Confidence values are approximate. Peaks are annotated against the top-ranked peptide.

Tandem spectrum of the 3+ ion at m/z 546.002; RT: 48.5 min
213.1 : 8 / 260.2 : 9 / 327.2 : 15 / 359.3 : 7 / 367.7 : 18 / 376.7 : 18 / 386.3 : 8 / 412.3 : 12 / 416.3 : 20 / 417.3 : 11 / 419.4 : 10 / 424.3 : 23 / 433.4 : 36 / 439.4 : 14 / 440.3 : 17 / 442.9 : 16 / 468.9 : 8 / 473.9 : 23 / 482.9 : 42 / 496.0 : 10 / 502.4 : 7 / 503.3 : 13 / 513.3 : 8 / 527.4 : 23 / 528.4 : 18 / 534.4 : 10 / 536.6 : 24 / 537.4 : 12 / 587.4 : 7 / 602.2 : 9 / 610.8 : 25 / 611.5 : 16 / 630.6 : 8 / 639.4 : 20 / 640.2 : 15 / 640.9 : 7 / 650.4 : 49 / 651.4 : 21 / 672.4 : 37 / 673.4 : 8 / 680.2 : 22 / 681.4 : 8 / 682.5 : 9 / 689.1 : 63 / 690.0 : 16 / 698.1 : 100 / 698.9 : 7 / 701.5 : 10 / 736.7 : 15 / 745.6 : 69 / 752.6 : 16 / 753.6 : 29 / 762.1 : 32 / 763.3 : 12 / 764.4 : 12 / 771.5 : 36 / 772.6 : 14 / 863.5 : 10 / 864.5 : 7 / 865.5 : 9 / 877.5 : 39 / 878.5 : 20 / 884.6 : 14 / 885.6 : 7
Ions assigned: 260.2 (y2), 359.3 (y3), 376.7 (b8(2+)), 386.3 (y7(2+)), 416.3 (y4), 424.3 (b9-18(2+)), 433.4 (b9(2+)), 442.9 (y8(2+)), 482.9 (b10(2+)), 527.4 (y5-17 or y15(3+)), 610.8 (b12(2+)), 630.6 (b13-18(2+)), 639.4 (b7 or b13(2+)), 672.4 (y6), 673.4 (y6 iso1), 689.1 (b14(2+)), 745.6 (b15(2+)), 771.5 (y7), 772.6 (y7 iso1), 865.5 (b9), 884.6 (y8), 885.6 (y8 iso1)
Peptide call: GRGPVATILVQQGVLK (99%)
Chemical formula: C73H130N22O20
Intensity explained: 41%
Bonds covered: 7 of 15
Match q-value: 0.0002
Observed mass: 1634.984 Da
Residues the ladder does not order: G1-I8

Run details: Recorded for this sample: run type: fraction series; organism: Methanosaeta and Candidatus Velamenicoccus archaeovorus (enrichment culture); material: cells; medium: methanogenic medium with limonene as carbon source; extract: 10 000 S pellet (10kS cells); fraction: gel slice 04. The proteins had been digested by trypsin. Measured on LTQ Orbitrap Velos (CID). MS2 resolution: low (0.5 m/z tolerance).